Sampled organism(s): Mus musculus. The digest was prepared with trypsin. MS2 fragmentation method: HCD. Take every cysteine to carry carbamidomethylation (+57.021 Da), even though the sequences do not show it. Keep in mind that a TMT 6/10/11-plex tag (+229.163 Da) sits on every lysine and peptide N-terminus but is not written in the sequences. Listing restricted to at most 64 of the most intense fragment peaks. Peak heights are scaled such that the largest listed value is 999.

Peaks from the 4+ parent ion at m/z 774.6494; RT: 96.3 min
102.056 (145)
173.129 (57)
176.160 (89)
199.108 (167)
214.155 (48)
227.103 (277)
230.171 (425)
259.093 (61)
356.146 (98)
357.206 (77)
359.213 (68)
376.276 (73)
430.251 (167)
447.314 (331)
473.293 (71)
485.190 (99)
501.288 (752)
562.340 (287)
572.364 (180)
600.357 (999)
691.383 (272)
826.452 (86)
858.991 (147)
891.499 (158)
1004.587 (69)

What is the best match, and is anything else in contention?
EAAVPEEEGGT[+79.9663]PEKEISIEDAK (prob. 0.99)

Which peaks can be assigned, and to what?
- y1 +K, 376.28
- y2 +A, 447.31
- y3 +D, 562.34
- y4 +E, 691.38
- y6 +SI, 891.50
- y7 +I, 1004.59
- y11^2, 858.99
- b1 +E, 359.21
- b2 +A, 430.25
- b3 +A, 501.29
- b4 +V, 600.36
- b6 +PE, 826.45
- a3, 473.29
- a4, 572.36
- internal PE-28, 199.11
- internal PE, 227.10
- internal EE, 259.09
- internal PEE, 356.15
- internal PEEE, 485.19
- E immonium, 102.06
- cleaved tag, 230.17

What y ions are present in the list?
y1, y2, y3, y4, y6, y7 and y11.

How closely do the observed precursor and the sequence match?
The theoretical value, m/z 774.6465, yields a relative error of +3.8 ppm.